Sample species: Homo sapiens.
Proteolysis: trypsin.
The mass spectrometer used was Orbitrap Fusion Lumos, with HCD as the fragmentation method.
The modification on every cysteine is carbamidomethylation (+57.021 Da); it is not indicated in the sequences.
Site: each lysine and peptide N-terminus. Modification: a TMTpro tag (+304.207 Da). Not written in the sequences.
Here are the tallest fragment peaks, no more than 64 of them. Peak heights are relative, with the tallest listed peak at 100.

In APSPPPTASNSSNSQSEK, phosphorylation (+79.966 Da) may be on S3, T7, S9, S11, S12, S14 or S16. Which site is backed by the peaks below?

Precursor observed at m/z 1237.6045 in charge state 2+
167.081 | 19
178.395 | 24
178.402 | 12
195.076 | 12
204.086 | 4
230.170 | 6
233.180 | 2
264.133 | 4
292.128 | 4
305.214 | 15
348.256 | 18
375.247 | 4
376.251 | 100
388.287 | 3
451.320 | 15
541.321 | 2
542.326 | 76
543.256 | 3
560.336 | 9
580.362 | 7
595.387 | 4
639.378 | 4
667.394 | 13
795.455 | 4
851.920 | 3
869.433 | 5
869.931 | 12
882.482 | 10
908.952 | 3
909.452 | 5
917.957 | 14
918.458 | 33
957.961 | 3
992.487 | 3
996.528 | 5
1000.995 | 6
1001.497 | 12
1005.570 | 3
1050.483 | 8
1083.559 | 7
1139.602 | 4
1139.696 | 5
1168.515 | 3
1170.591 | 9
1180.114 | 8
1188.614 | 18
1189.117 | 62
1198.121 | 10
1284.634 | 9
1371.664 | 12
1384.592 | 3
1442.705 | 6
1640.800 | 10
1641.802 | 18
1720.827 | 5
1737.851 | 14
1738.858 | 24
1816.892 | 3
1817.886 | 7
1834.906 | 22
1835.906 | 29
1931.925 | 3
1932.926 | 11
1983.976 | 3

Position of the modification: S3. Written out: APS[Phospho]PPPTASNSSNSQSEK. The assignment to S3 agrees with y15++ at 917.957, y14+ at 1737.851 and y15+ at 1834.906, while the assignment to T7 does not. The assignment to S3 agrees with y15++ at 917.957, y14+ at 1737.851 and y15+ at 1834.906, while the assignment to S9 does not. Ion evidence (y15++ at 917.957, y14+ at 1737.851 and y15+ at 1834.906) fits S3, not S11.

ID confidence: near certain
Peak labels: {"y1+": 451.320, "y2+": 580.362, "y3+": 667.394, "y4+": 795.455, "y5+": 882.482, "y6+": 996.528, "y7+": 1083.559, "y8+": 1170.591, "y9+": 1284.634, "y10+": 1371.664, "y11+": 1442.705, "y13+": 1640.800, "y14+": 1737.851, "y14++": 869.433, "y15+": 1834.906, "y15++": 917.957, "b1+": 376.251, "y14-NH3+": 1720.827, "y15-H2O+": 1816.892, "y15-NH3+": 1817.886, "y15-H2O++": 908.952, "y15-NH3++": 909.452, "y17-H3PO4++": 1000.995, "b3-H3PO4+": 542.326, "b4-H3PO4+": 639.378, "b8-H3PO4+": 1005.570, "a1+": 348.256, "precursor-H3PO4++": 1188.614, "intact tag": 305.214, "y17-H3PO4++ M+1": 1001.497, "y13+ M+1": 1641.802, "y14+ M+1": 1738.858, "y15+ M+1": 1835.906}